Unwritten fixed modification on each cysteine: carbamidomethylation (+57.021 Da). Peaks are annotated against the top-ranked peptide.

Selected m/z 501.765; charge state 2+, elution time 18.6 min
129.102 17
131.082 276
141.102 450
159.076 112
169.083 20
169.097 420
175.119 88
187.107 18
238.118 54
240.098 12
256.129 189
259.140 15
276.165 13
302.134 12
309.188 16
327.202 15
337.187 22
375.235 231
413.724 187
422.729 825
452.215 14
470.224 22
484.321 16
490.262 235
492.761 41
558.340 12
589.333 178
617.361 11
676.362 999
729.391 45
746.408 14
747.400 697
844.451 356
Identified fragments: 175.119 y1 | 276.165 y2 | 375.235 y3 | 490.262 y4 | 589.333 y5 | 676.362 y6 | 747.400 y7 | 844.451 y8 | 422.729 y8 2+ | 159.076 b2 | 256.129 b3 | 259.140 y2-NH3 | 729.391 y7-H2O | 413.724 y8-H2O 2+ | 238.118 b3-H2O | 131.082 a2 | 492.761 p-H2O 2+ | 141.102 AP-CO internal | 169.097 AP internal | 187.107 SV internal | 302.134 SVD internal | 470.224 PASVD internal
Candidates:
1) SAPASVDVTR - 99%
Modified residues: none
Calculated mass: 1001.5142 Da
Intensity explained: 97%
Cleavages seen: 8 of 9
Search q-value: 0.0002
Neutral mass: 1001.515 Da
Residues whose order the peaks leave open: S1-A2

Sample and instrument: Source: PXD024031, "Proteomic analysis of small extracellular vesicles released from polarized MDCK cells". The sample was taken from Canis lupus familiaris. Recorded for this sample: strain: MDCK; material: small extracellular vesicles (100,000 g pellet) from conditioned medium; medium: culture medium without fetal bovine serum. Protein cleavage by trypsin. Instrument | Q Exactive.